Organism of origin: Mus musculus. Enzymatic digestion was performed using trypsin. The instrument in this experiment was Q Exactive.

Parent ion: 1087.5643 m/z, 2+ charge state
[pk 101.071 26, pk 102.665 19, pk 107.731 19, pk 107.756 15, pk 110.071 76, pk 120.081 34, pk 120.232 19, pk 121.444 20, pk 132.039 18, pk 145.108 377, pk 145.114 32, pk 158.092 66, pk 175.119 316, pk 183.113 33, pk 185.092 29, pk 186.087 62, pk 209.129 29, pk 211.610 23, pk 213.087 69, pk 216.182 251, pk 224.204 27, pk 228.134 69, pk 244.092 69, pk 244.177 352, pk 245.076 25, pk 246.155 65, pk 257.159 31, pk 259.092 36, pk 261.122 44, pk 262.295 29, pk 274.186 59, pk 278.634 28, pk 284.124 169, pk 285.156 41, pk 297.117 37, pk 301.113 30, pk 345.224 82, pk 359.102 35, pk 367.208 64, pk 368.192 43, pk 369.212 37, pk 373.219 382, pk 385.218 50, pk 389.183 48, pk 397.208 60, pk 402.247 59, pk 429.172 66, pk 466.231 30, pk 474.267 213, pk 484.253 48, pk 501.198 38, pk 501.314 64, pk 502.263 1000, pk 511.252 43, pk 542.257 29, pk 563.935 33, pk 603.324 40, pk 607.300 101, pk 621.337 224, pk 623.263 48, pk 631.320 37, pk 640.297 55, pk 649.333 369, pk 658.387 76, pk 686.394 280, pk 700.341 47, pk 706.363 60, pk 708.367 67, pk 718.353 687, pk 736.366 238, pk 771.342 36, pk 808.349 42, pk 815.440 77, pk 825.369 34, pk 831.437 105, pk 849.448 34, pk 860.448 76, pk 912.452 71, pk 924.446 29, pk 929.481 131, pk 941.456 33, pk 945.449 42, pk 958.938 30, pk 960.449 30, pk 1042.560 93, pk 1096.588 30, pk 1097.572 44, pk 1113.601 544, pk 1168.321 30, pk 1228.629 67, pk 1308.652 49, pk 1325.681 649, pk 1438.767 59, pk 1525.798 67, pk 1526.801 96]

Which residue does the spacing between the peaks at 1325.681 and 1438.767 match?
The gap is 113.086, which matches leucine or isoleucine (L/I), residue mass 113.084.

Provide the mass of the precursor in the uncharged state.
The neutral mass is 2173.114 Da, from (m/z − 1.00728) × 2.

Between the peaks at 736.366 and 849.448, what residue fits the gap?
Difference 113.082, in line with leucine or isoleucine (L/I) (residue mass 113.084).

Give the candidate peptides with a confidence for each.
[+144.1021]-VEEFSLPDALNEGQVQVR, 99%

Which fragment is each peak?
502.263	b3
718.353	b5-H2O
1325.681	y12
1113.601	y10
373.219	b2
145.108	cleaved tag
649.333	b4
244.177	b1
175.119	y1
686.394	y6
216.182	a1
736.366	b5
621.337	a4
474.267	a3
284.124	PDA internal
929.481	y8
831.437	b6-H2O
1526.801	y14+i
1042.560	y9
345.224	a2
815.440	y7
912.452	y8-NH3
228.134	LN internal
213.087	PD internal
244.092	NE internal
1525.798	y14
708.367	a5
1228.629	y11
158.092	y1-NH3
429.172	NEGQ internal
501.314	y4
186.087	GQ internal
397.208	LPDA internal
274.186	y2
402.247	y3
1438.767	y13
640.297	PDALNE internal
385.218	y3-NH3
1308.652	y12-NH3
484.253	b3-H2O
511.252	PDALN internal
285.156	GQV internal
631.320	b4-H2O
259.092	EE internal
849.448	b6
120.081	F immonium
257.159	y2-NH3
301.113	NEG internal
185.092	PD-CO internal
101.071	Q immonium

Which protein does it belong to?
Prostaglandin reductase 2 (Ptgr2, Q8VDQ1), residues 25 to 42.

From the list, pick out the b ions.
b1, b2, b3, b4, b5 and b6.

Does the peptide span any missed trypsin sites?
No.

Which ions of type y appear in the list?
y1, y2, y3, y4, y6, y7, y8, y9, y10, y11, y12, y13 and y14.